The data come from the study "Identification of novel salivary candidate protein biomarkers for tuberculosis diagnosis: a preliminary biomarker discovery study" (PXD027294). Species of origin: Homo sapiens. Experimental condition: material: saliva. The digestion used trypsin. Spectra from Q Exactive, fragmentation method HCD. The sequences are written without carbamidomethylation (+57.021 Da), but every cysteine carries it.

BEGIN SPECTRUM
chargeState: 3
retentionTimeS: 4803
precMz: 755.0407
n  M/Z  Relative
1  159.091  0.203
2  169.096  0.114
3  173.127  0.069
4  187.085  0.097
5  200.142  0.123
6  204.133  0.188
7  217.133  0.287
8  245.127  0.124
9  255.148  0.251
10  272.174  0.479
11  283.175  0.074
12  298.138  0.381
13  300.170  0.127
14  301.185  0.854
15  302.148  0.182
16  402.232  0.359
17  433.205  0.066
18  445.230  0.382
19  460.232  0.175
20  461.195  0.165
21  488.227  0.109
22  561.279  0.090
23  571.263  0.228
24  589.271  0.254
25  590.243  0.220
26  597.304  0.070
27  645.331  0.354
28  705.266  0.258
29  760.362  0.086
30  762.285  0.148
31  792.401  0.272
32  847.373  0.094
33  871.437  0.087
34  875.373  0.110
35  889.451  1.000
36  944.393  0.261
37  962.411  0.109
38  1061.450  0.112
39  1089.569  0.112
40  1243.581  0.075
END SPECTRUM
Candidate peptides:
- WLPAEYEDGLSLPFGWTPGK	very high
Error: +0.2 ppm
Matched intensity: 76%
Stretches of unproven order: W1-L2, P3-E5, E7-G9, S11-L12, G15-W16, G19-K20
Annotation: 159.09 imm(W), 169.10 PA internal, 204.13 y2, 217.13 PF-CO internal, 245.13 PF internal, 272.17 a2, 283.18 y3-H2O, 298.14 PAE internal, 300.17 b2, 301.19 y3, 302.15 PFG internal, 402.23 y4, 445.23 y8^2+, 488.23 PFGW internal, 589.27 PFGWT internal, 590.24 PAEYE internal, 597.30 b5, 645.33 y6, 705.27 PAEYED internal, 760.36 b6, 792.40 y7, 871.44 y8-H2O, 889.45 y8, 1061.45 b9, 1089.57 y10